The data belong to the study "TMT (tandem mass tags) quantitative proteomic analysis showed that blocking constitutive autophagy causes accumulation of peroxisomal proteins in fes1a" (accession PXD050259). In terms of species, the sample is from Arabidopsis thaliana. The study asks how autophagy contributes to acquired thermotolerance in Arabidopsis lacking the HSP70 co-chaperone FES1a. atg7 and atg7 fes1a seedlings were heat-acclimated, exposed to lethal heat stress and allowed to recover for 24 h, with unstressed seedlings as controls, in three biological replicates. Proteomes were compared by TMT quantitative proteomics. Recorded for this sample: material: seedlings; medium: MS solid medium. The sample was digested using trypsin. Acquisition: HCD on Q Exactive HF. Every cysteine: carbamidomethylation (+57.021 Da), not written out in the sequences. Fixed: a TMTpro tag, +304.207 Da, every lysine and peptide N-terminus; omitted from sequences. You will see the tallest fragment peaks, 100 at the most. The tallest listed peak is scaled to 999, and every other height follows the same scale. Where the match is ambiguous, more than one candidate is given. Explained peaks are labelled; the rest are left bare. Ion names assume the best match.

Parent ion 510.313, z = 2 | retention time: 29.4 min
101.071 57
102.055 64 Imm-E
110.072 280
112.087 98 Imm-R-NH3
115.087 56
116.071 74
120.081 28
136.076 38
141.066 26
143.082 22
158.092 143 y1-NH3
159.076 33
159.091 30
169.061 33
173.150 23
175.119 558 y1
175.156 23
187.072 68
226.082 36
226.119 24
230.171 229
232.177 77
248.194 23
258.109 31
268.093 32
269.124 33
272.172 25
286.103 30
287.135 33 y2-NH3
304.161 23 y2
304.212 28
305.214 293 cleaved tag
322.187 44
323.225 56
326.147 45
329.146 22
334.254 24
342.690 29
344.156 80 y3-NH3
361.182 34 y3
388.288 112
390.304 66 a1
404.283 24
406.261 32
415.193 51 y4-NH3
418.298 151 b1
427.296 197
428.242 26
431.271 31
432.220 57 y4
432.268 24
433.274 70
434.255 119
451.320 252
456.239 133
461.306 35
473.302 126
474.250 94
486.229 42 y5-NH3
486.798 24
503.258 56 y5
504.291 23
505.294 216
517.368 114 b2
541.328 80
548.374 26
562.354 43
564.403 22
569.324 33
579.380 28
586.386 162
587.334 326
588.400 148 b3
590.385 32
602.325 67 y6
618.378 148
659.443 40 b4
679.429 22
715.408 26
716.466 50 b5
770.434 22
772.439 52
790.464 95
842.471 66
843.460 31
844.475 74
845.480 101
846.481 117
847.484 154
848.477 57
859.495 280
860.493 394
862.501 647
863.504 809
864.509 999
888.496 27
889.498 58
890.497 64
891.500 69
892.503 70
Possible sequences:
1) LVAAGER | 99%
Chemical formula: C38[13C]7H79N11[15N]2O13
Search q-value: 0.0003
Precursor neutral mass: 1018.611 Da
Order not shown by the fragments: none